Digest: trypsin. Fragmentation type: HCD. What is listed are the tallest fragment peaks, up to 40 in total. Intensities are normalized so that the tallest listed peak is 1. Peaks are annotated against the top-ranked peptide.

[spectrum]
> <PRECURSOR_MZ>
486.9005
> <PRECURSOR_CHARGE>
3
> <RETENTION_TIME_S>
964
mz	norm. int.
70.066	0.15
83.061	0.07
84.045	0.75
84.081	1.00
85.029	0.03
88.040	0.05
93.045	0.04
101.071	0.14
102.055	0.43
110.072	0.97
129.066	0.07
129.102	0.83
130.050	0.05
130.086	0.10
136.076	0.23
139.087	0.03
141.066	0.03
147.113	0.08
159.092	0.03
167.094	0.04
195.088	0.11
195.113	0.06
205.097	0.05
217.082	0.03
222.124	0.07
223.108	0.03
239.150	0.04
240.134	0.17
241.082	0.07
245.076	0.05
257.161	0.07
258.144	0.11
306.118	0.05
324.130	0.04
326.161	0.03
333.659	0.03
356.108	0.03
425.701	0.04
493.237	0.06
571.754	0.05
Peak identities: 147.113 [y(1)+ +K] | 129.102 [y(1)-H2O+] | 130.086 [y(1)-NH3+] | 84.081 [immonium K-NH3] | 88.040 [immonium D] | 136.076 [immonium Y]
Potential peptides:
#1 TKDYAGDAAYNAAK (prob. 0.60)
#2 other (prob. 0.40)
Observed mass: 1457.680 Da